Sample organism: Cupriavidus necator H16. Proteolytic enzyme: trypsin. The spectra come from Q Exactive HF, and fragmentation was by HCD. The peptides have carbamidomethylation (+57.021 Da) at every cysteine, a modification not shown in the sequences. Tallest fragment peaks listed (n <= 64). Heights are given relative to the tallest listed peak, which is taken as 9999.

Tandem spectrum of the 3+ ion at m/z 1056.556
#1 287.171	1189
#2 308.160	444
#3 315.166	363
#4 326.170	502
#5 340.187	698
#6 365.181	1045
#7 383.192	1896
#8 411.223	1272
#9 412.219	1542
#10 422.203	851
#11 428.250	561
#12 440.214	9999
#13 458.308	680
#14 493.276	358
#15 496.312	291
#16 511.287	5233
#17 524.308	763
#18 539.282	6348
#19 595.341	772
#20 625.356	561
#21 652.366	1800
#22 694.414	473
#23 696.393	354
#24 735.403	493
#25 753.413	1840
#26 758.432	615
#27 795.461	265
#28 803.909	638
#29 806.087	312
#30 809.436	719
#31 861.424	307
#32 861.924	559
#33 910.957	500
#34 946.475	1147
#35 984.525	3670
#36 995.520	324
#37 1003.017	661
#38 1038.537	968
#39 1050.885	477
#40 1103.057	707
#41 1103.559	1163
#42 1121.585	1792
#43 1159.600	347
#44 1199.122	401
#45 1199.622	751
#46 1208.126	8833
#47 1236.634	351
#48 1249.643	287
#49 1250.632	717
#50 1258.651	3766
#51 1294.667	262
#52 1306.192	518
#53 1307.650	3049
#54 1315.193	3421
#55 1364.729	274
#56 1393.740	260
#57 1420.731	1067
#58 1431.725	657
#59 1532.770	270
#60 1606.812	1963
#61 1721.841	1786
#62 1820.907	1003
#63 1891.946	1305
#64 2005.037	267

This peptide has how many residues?
Length: 29 residues.

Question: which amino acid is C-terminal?
Arginine (R)

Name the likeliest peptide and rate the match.
[Gln->pyro-Glu]-QLTGGVLTPLEAIAVDWIGEHPEYHGLLR - 99%

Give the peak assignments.
458.308	y4
758.432	y6
984.525	y8
1121.585	y9
1250.632	y10
1307.650	y11
1420.731	y12
1606.812	y13
803.909	y13++
1721.841	y14
861.424	y14++
1820.907	y15
910.957	y15++
1891.946	y16
946.475	y16++
2005.037	y17
1003.017	y17++
1038.537	y18++
1103.057	y19++
1159.600	y20++
1208.126	y21++
1258.651	y22++
1315.193	y23++
1364.729	y24++
326.170	b3
383.192	b4
440.214	b5
539.282	b6
652.366	b7
753.413	b8
1199.122	y21-H2O++
1199.622	y21-NH3++
1249.643	y22-H2O++
1306.192	y23-H2O++
308.160	b3-H2O
365.181	b4-H2O
422.203	b5-H2O
735.403	b8-H2O
1431.725	b27-H2O++
412.219	a5
511.287	a6
1050.885	parent-NH3+++
315.166	int. TGGV
340.187	int. PLE
411.223	int. PLEA
524.308	int. PLEAI
595.341	int. PLEAIA
861.924	y14++ 13C
1103.559	y19++ 13C

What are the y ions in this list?
y4, y6, y8, y9, y10, y11, y12, y13, y14, y15, y16, y17, y18, y19, y20, y21, y22, y23 and y24.

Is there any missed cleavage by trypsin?
Zero missed sites.

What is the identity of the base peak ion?
mz=440.214; ion=b5; description=the first 5 residues (QLTGG), charge 1+

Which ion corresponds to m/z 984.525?
m/z 984.525 is labelled y8, which refers to the last 8 residues (PEYHGLLR), charge 1+.